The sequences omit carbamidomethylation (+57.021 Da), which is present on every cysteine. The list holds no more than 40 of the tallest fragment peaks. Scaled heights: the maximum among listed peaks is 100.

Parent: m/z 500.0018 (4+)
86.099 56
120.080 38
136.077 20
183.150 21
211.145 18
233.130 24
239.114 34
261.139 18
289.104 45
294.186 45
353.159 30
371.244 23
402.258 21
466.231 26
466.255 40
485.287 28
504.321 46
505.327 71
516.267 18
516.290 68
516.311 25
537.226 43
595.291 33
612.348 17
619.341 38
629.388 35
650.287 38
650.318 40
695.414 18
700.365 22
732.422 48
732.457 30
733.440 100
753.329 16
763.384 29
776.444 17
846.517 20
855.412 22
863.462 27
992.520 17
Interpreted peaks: 86.10 imm L/I | 120.08 imm F | 136.08 imm Y | 371.24 y3 | 485.29 y4 | 695.41 y6
Call: ATENDIYNFFSPLNPVR (confidence 0.60)

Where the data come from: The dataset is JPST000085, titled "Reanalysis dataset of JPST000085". The sample was taken from Homo sapiens. The sample: strain: 585A1 induced pluripotent stem cell line; material: cells. Digestion protease: trypsin. Note that the instrument was TripleTOF 5600.